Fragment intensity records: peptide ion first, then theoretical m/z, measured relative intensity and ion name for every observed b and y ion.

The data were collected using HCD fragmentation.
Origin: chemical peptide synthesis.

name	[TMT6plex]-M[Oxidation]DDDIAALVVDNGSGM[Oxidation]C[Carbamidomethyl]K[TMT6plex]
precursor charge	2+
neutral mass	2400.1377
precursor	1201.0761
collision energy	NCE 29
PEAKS
1) 376.276;597 y1
2) 377.206;104 b1
3) 492.233;269 b2
4) 536.306;239 y2
5) 607.260;433 b3
6) 722.286;791 b4
7) 740.363;164 y4
8) 827.395;134 y5
9) 835.370;478 b5
10) 884.417;224 y6
11) 906.408;522 b6
12) 977.445;642 b7
13) 998.460;1000 y7
14) 1090.529;731 b8
15) 1113.487;597 y8
16) 1189.597;687 b9
17) 1212.555;866 y9
18) 1288.666;299 b10
19) 1311.623;612 y10
20) 1403.693;612 b11
21) 1424.708;418 y11
22) 1495.745;299 y12
23) 1517.735;149 b12
24) 1566.782;313 y13
25) 1679.866;328 y14
26) 1794.893;149 y15
27) 1909.920;90 y16

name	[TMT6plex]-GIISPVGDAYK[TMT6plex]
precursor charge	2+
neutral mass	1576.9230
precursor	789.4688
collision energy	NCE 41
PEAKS
1) 287.192;790 b1
2) 376.276;380 y1
3) 400.276;1000 b2
4) 513.360;520 b3
5) 539.339;210 y2
6) 600.392;390 b4
7) 610.376;470 y3
8) 697.445;20 b5
9) 725.403;60 y4
10) 782.425;220 y5
11) 796.513;50 b6
12) 853.534;20 b7
13) 881.493;50 y6
14) 968.561;160 b8
15) 978.546;210 y7
16) 1039.599;40 b9
17) 1065.578;120 y8
18) 1178.662;40 y9
19) 1202.662;10 b10

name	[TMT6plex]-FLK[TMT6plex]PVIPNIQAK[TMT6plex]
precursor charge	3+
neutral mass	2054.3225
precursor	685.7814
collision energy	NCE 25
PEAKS
1) 376.276;67 y1
2) 424.294;133 b3 2+
3) 447.313;133 y2
4) 450.279;400 y6 2+
5) 522.354;133 b5 2+
6) 575.371;133 y3
7) 578.897;1000 b6 2+
8) 684.444;67 b8 2+
9) 740.986;133 b9 2+
10) 805.016;67 b10 2+
11) 899.551;667 y6
12) 1012.635;67 y7
13) 1156.786;200 b6
14) 1208.756;67 y9